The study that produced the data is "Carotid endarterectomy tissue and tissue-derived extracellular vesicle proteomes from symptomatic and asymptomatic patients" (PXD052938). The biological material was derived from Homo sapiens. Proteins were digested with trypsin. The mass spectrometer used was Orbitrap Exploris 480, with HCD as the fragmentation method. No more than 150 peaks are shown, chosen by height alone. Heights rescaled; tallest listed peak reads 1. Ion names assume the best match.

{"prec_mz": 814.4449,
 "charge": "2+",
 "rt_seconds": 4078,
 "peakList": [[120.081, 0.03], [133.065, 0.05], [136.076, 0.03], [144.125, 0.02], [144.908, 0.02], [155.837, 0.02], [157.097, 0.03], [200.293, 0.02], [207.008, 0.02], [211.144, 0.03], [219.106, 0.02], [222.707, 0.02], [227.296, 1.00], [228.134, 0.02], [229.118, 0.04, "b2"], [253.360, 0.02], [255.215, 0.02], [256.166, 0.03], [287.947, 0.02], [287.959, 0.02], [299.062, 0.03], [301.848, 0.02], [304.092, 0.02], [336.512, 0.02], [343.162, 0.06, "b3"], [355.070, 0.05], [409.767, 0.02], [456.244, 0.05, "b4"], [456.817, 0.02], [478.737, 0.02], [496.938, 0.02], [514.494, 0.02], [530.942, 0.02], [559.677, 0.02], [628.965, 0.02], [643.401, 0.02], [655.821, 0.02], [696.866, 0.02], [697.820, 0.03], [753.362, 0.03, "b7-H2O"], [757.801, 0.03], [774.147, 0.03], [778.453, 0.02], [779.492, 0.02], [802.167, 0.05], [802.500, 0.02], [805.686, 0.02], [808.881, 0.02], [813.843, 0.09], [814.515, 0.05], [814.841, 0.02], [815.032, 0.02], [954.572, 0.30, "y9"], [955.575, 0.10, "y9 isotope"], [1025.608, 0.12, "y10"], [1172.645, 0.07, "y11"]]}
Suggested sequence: DLNLM[+15.9949]APGLTIQAVR
Assignment confidence: 90%
Modified residues: oxidation on M5
Matched intensity: 25%
Backbone bonds with an ion: 5 of 14
From protein: Erlin-1 (ERLIN1, O75477)
Protein positions: 157-171
Protein's organism: Homo sapiens